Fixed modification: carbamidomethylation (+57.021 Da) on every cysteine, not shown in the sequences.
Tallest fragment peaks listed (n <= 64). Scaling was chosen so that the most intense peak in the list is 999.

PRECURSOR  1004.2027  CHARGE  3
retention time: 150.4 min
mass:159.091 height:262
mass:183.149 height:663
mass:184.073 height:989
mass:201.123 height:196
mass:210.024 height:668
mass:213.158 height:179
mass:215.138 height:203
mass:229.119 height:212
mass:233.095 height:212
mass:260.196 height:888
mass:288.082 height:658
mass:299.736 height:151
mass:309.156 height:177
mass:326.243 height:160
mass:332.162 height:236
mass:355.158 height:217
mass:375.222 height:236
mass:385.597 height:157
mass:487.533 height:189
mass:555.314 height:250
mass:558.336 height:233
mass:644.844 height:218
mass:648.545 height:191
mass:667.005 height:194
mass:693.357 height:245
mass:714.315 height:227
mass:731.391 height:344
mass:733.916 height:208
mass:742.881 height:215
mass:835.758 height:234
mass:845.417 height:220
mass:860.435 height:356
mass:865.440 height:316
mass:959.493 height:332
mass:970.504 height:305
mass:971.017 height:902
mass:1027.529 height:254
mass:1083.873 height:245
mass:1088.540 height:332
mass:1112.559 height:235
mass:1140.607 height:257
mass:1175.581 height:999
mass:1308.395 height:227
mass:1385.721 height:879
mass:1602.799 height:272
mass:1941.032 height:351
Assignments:
260.196 y2
375.222 y3
731.391 y6
860.435 y7
959.493 y8
1088.540 y9
1175.581 y10
644.844 y11^2
1385.721 y12
693.357 y12^2
865.440 y15^2
970.504 y17^2
288.082 b3
845.417 b8
1140.607 b21^2
714.315 b7-H2O
201.123 internal LS
213.158 internal VL
215.138 internal IT
229.119 internal DI
233.095 internal TM
326.243 internal VLI
332.162 internal TMV
555.314 internal PLKDT
Leading candidate: GDDITMVLILPLKDTPLSEVEENLDLK
Probability: 99%
Mods: none
Monoisotopic mass: 3009.5832 Da
Error: +1.0 ppm
Explained intensity: 54%
Bonds covered: 13 of 26
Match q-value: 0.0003
Residues whose order the peaks leave open: G1-D3, I4-L8, P11-L12, K13-T15, E22-L24, L26-K27

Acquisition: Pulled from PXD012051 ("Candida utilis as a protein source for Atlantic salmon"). Sample source (organism): Salmo salar. Sample conditions: material: blood plasma. The protease here was trypsin. For these measurements the instrument was Q Exactive.